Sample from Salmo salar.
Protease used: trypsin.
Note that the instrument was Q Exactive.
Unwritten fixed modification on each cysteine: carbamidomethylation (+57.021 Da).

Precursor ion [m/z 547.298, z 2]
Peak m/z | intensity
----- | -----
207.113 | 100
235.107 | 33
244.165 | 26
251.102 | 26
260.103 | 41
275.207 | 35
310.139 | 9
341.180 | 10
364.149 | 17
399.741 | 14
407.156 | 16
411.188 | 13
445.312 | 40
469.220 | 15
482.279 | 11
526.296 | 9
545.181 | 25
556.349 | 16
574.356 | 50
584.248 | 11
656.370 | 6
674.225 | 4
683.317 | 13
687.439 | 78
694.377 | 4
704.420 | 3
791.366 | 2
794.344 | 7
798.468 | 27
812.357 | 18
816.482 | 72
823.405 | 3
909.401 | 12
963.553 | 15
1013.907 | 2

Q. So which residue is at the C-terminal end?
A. Lysine (K)

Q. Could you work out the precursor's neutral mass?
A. Computed: 1092.581 Da. Method: (m/z − 1.00728) × 2.

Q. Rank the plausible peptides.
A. NYELEGKIK - 99%

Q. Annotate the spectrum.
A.
687.44,y6
816.48,y7
574.36,y5
260.10,b2-H2O
445.31,y4
798.47,y7-H2O
407.16,b3
556.35,y5-H2O
399.74,y7-H2O++

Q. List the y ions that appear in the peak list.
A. y4, y5, y6 and y7.

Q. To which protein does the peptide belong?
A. Keratin, type I cytoskeletal 10 (KRT10, P13645, Homo sapiens), residues 171 to 179.

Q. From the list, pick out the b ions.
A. b3.

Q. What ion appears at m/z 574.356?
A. The ion y5 gives the peak at m/z 574.356; it corresponds to the last 5 residues (EGKIK), charge 1+.